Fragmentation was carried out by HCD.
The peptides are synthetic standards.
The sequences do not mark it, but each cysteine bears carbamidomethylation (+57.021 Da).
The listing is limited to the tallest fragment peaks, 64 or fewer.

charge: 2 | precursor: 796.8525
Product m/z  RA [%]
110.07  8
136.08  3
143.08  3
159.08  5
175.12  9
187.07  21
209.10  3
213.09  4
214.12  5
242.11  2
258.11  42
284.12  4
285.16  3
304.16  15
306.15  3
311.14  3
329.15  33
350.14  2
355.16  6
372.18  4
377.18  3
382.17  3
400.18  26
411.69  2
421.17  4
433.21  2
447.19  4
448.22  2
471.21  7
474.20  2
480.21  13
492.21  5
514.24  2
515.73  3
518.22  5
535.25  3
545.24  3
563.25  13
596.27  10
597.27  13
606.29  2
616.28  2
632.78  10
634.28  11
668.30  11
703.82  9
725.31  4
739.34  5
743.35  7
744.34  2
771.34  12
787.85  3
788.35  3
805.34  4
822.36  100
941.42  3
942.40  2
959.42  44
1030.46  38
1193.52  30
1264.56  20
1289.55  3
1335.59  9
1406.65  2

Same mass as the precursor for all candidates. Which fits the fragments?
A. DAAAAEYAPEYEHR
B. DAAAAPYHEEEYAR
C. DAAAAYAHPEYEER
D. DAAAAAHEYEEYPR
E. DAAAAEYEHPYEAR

Pick C, DAAAAYAHPEYEER. Tally of matched b and y ions: 14 for A, 14 for B, 26 for C, 15 for D and 14 for E.

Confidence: high, 99%
Ion assignments: 175.12 is y_1 +R, 304.16 is y_2 +E, 433.21 is y_3 +E, 596.27 is y_4 +Y, 725.31 is y_5 +E, 822.36 is y_6 +P, 959.42 is y_7 +H, 480.21 is y_7++, 1030.46 is y_8 +A, 515.73 is y_8++, 1193.52 is y_9 +Y, 597.27 is y_9++, 1264.56 is y_10 +A, 632.78 is y_10++, 1335.59 is y_11 +A, 668.30 is y_11++, 703.82 is y_12++ +A, 739.34 is y_13++ +A, 187.07 is b_2 +DA, 258.11 is b_3 +A, 329.15 is b_4 +A, 400.18 is b_5 +A, 563.25 is b_6 +Y, 634.28 is b_7 +A, 771.34 is b_8 +H, 1289.55 is b_12, 805.34 is y_6-NH3, 941.42 is y_7-H2O, 942.40 is y_7-NH3, 311.14 is b_4-H2O, 382.17 is b_5-H2O, 545.24 is b_6-H2O, 616.28 is b_7-H2O, 159.08 is a_2, 535.25 is a_6, 606.29 is a_7, 743.35 is a_8, 787.85 is precursor-H2O++, 788.35 is precursor-NH3++, 143.08 is int AA, 209.10 is int AH, 214.12 is int AAA, 285.16 is int AAAA, 306.15 is int AAY, 377.18 is int AAAY, 110.07 is H immonium, 136.08 is Y immonium